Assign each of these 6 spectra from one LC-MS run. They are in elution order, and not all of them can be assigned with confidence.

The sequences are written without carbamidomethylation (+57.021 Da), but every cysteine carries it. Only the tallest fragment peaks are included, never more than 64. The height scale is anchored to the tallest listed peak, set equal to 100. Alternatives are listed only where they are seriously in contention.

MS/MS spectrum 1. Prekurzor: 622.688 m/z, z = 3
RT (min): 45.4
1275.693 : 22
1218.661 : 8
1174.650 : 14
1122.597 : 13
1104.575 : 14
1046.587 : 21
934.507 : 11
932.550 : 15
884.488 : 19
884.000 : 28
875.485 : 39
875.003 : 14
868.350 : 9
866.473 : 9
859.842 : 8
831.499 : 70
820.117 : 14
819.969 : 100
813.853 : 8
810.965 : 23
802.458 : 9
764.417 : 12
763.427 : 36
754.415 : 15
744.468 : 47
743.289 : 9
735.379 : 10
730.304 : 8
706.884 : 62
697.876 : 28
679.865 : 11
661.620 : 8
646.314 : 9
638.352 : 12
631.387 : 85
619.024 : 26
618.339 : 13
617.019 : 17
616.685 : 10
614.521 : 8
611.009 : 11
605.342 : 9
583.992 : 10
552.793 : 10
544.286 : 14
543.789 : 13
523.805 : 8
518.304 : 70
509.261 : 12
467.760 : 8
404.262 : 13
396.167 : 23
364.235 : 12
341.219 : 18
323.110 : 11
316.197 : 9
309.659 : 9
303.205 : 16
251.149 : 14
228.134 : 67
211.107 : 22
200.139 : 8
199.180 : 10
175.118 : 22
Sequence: VQLLHTQNTSLINT[Formyl]KK - weak, 60%; else VQLLHTQNTSLINTK[Formyl]K - very weak, 30%
Assigned peaks (first sequence): 200.14 a2 | 211.11 b2-NH3 | 228.13 b2 | 316.20 y5 2+ | 341.22 b3 | 364.24 int LLH | 467.76 b8 2+ | 518.30 y4 | 523.81 y9 2+ | 552.79 b10-H2O 2+ | 616.69 precursor-H2O 3+ | 617.02 precursor-NH3 3+ | 618.34 b11 2+ | 631.39 y5 | 638.35 y11 2+ | 697.88 y12-H2O 2+ | 706.88 y12 2+ | 744.47 y6 | 754.42 y13-H2O 2+ | 763.43 y13 2+ | 802.46 b7-H2O | 810.97 y14-H2O 2+ | 819.97 y14 2+ | 831.50 y7 | 875.00 y15-H2O 2+ | 875.49 y15-NH3 2+ | 884.00 y15 2+ | 932.55 y8 | 934.51 b8 | 1046.59 y9 | 1104.58 b10-H2O | 1122.60 b10 | 1174.65 y10 | 1218.66 b11-NH3 | 1275.69 y11

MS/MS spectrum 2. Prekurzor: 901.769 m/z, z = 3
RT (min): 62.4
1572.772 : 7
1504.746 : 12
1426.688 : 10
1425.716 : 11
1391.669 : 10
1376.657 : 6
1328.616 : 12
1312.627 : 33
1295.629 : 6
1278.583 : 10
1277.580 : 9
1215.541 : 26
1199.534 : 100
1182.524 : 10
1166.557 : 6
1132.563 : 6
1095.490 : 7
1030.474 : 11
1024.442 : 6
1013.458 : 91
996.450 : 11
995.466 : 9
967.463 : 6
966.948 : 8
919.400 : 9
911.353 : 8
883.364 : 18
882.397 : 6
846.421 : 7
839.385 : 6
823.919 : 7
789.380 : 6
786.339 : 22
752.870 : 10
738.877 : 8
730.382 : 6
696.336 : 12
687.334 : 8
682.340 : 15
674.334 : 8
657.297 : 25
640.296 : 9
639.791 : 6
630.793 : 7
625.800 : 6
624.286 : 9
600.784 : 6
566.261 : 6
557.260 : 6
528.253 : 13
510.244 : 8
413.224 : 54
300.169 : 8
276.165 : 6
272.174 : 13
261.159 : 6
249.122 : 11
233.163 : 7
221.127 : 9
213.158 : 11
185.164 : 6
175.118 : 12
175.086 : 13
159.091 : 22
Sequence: GIW[Oxidation]HNYDKTFLIWINEEDHTR - weak, 60%; else GIWH[Oxidation]NYDKTFLIWINEEDHTR - very weak, 10%
Assigned peaks (first sequence): 159.09 immonium W | 175.12 y1 | 221.13 int TF-CO | 233.16 int FL-CO | 249.12 int TF | 261.16 int FL | 272.17 int IW-CO | 276.17 y2 | 300.17 int IW | 413.22 y3 | 510.24 b4 | 528.25 y4 | 557.26 b9-H2O 2+ | 566.26 b9 2+ | 624.29 b5 | 630.79 b10-H2O 2+ | 639.79 b10 2+ | 640.30 b10 2+ iso1 | 657.30 y5 | 687.33 b11-H2O 2+ | 696.34 b11 2+ | 752.87 b12 2+ | 786.34 y6 | 883.36 y7-NH3 | 1013.46 y8 | 1030.47 b8 | 1182.52 y9-NH3 | 1199.53 y9 | 1278.58 b10 | 1312.63 y10 | 1391.67 b11 | 1425.72 y11 | 1504.75 b12 | 1572.77 y12

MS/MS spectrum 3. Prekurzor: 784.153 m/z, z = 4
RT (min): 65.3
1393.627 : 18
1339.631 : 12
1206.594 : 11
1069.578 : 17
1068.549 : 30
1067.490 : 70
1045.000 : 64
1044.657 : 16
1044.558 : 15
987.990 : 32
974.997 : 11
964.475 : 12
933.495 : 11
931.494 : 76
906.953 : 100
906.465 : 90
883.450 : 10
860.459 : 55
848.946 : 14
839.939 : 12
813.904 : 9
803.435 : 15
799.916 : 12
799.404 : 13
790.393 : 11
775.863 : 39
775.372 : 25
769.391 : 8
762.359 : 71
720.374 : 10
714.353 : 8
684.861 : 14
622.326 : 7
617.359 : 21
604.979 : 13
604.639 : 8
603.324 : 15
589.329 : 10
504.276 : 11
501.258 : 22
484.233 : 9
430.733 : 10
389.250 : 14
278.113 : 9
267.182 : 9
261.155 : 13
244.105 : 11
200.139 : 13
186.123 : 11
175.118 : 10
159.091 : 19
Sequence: GKVEAHFSLVHYAGTVDYNIAGWLDKNK selected as M+1 - very strong, 99%
Assigned peaks: 159.09 immonium W | 186.12 b2 | 244.11 int GW | 261.16 y2 | 267.18 b3-H2O | 278.11 int YN | 389.25 y3 | 430.73 y7 2+ | 504.28 y4 | 603.32 b11 2+ | 604.64 b17 3+ | 604.98 b17 3+ iso1 | 617.36 y5 | 622.33 b6 | 684.86 b12 2+ | 720.37 b13 2+ | 769.39 b7 | 790.39 b15-H2O 2+ | 799.40 b15 2+ | 803.44 y6 | 839.94 b16-H2O 2+ | 848.95 b16 2+ | 860.46 y7 | 883.45 y23 3+ | 906.47 b17 2+ | 931.49 y8 | 964.48 y17 2+ | 987.99 b18 2+ | 1045.00 b19 2+

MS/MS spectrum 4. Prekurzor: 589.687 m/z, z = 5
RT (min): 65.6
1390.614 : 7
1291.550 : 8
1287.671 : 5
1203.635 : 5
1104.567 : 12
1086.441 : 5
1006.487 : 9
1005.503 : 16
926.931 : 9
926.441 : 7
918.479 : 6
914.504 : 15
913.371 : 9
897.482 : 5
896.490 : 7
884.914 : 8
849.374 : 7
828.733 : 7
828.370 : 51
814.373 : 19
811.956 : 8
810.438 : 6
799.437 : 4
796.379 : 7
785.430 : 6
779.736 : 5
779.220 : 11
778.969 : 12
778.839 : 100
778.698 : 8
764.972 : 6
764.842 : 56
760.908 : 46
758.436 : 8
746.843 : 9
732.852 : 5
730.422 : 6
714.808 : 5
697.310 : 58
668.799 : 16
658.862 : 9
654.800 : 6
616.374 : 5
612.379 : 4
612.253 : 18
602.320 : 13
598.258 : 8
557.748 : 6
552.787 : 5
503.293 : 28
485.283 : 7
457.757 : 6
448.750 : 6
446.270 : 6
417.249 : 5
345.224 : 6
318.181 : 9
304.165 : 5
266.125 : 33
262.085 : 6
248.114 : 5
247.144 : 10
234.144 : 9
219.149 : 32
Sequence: AGHPFM[Oxidation]WNEHLGYVLTCPSNLGTGLR selected as M+1 - moderate, 75%; else AGHP[Oxidation]FMWNEHLGYVLTCPSNLGTGLR selected as M+1 - very weak, 15%; else AGHPFMW[Oxidation]NEHLGYVLTCPSNLGTGLR selected as M+1 - very weak, 10%
Assigned peaks (first sequence): 248.11 b3-H2O | 262.09 int TC | 266.13 b3 | 345.22 y3 | 446.27 y4 | 448.75 y9-H2O 2+ | 457.76 y9 2+ | 485.28 y5-H2O | 503.29 y5 | 612.25 b10 2+ | 616.37 y6 | 668.80 b11 2+ | 697.31 b12 2+ | 730.42 y7 | 778.84 b13 2+ | 799.44 y8-H2O | 814.37 b21 3+ | 828.37 b14 2+ | 884.91 b15 2+ | 896.49 y9-H2O | 897.48 y9-NH3 | 914.50 y9 | 926.44 b16-H2O 2+ | 926.93 b16-NH3 2+ | 1086.44 b9

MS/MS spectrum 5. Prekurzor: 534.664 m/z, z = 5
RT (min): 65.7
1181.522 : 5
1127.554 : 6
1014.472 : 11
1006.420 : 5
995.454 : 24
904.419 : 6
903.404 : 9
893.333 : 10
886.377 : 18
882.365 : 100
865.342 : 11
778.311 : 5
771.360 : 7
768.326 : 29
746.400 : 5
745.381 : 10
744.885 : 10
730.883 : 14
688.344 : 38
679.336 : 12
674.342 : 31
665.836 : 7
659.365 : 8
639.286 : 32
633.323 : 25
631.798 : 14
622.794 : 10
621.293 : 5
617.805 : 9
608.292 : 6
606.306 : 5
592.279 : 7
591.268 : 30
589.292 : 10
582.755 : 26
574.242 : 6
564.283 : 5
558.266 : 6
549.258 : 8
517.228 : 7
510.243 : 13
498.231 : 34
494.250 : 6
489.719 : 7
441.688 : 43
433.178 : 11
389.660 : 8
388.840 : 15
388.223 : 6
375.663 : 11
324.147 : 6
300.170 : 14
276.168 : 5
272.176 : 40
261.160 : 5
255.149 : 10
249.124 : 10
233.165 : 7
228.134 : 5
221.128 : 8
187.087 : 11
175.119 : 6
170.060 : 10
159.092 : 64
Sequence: GIWHNYDKTFLIWINEED[Dehydrated]HTR - moderate, 75%; else GIWHNYDKTFLIWINEEDHT[Dehydrated]R - very weak, 10%
Assigned peaks (first sequence): 159.09 immonium W | 175.12 y1 | 221.13 int TF-CO | 228.13 int IN | 233.17 int FL-CO | 249.12 int TF | 261.16 int FL | 272.18 int IW-CO | 276.17 y2 | 300.17 int IW | 324.15 int WH | 375.66 y6-H2O 2+ | 433.18 y7-NH3 2+ | 441.69 y7 2+ | 489.72 y8-NH3 2+ | 494.25 b4 | 498.23 y8 2+ | 510.24 y4 | 549.26 b9-H2O 2+ | 558.27 b9 2+ | 582.76 y9-NH3 2+ | 591.27 y9 2+ | 608.29 b5 | 622.79 b10-H2O 2+ | 631.80 b10 2+ | 639.29 y5 | 679.34 b11-H2O 2+ | 688.34 b11 2+ | 744.89 b12 2+ | 745.38 b12 2+ iso1 | 768.33 y6 | 771.36 b6 | 865.34 y7-NH3 | 882.37 y7 | 886.38 b7 | 995.45 y8 | 1014.47 b8 | 1181.52 y9

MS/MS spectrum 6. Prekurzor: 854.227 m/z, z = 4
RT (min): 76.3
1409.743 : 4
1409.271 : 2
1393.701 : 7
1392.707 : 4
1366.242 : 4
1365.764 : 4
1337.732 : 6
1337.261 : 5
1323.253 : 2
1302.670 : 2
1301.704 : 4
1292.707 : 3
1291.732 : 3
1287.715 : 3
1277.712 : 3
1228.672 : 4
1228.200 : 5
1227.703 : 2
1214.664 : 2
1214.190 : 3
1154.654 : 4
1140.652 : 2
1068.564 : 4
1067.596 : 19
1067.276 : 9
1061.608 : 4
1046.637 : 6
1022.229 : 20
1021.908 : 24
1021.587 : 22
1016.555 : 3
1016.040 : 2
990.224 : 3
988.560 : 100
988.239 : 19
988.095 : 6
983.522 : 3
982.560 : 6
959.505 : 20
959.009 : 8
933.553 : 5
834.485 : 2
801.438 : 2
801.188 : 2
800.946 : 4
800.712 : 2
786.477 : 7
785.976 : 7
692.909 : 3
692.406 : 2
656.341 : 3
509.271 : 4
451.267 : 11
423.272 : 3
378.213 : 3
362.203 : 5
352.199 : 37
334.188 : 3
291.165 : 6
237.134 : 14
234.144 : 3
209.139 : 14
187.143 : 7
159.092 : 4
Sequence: TIHVPAGRPIELVIPITGRPPPTASWFFAGSK selected as M+1 - very weak, 30%
Assigned peaks: 159.09 immonium W | 187.14 a2 | 234.14 y2 | 291.17 y3 | 334.19 b3-H2O | 352.20 b3 | 362.20 y4 | 423.27 a4 | 451.27 b4 | 509.27 y5 | 656.34 y6 | 692.41 b13 2+ | 692.91 b13 2+ iso1 | 959.01 y18 2+ | 959.51 y18 2+ iso1 | 1277.71 b25-NH3 2+ | 1392.71 y13 | 1393.70 y13 iso1

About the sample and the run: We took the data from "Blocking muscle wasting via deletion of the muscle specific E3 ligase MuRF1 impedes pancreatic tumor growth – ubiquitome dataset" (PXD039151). Sample origin: Mus musculus. Recorded for this sample: material: tibialis anterior muscle (pooled); extract: diGly (K-ε-GG) ubiquitin remnant peptide enrichment. Digested with trypsin. The instrument was Orbitrap Fusion Lumos, and the fragmentation method was HCD.